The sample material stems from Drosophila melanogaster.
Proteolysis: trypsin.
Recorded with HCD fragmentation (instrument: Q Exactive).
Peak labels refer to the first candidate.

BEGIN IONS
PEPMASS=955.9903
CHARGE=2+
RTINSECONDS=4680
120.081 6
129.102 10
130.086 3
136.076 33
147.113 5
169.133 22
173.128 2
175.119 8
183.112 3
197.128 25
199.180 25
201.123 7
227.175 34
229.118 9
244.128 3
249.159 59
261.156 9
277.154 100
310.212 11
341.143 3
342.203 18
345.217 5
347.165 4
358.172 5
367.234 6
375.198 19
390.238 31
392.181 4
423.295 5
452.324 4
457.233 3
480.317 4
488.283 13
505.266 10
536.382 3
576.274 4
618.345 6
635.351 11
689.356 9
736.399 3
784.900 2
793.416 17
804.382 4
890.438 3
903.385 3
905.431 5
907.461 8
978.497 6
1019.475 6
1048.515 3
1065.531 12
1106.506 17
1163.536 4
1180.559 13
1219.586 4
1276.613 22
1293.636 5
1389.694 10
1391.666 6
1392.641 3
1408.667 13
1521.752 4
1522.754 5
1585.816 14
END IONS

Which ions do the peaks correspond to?
147.113 [y1]; 261.156 [y2]; 375.198 [y3]; 488.283 [y4]; 635.351 [y5]; 736.399 [y6]; 793.416 [y7]; 907.461 [y8]; 978.497 [y9]; 1065.531 [y10]; 1180.559 [y11]; 1293.636 [y12]; 1408.667 [y13]; 1521.752 [y14]; 277.154 [b2]; 390.238 [b3]; 618.345 [b5]; 129.102 [y1-H2O]; 130.086 [y1-NH3]; 244.128 [y2-NH3]; 358.172 [y3-NH3]; 890.438 [y8-NH3]; 1163.536 [y11-NH3]; 1276.613 [y12-NH3]; 249.159 [a2]; 199.180 [int. LI-CO]; 201.123 [int. ID-CO]; 227.175 [int. LI]; 229.118 [int. ID]; 342.203 [int. LID]; 505.266 [int. YLID]; 120.081 [immonium F]; 136.076 [immonium Y]; 1522.754 [y14 iso1]

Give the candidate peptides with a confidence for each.
LYLIDLDSANGTFLNNK
Certainty: fairly confident